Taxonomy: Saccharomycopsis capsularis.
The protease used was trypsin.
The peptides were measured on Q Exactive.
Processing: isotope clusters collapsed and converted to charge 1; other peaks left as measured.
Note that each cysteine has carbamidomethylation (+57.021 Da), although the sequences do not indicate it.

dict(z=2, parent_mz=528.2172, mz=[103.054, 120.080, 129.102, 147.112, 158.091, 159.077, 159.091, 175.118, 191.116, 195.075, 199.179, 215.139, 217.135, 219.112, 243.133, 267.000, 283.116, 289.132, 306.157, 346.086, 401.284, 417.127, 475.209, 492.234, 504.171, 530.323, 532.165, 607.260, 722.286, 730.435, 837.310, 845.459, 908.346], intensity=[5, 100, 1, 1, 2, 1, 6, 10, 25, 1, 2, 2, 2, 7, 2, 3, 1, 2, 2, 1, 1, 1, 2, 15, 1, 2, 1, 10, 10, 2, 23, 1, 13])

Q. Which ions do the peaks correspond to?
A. y1 +R = 175.118, y2 +M = 306.157, y3 +W = 492.234, y4 +D = 607.260, y5 +D = 722.286, y6 +D = 837.310, y7 +A = 908.346, b2 +FA = 219.112, y1-NH3 = 158.091, y2-NH3 = 289.132, y3-NH3 = 475.209, a2 = 191.116, DDD internal = 346.086, DDDW internal = 532.165, immonium F = 120.080, immonium W = 159.091

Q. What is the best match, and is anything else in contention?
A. FADDDWMR
ID confidence: 0.99

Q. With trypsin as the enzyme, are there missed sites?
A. Zero missed sites.

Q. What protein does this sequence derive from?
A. Cystathionine beta-synthase (DASC09_020820, A0AAV5QJG8, Saccharomycopsis crataegensis), residues 320 to 327.

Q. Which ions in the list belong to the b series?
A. b2.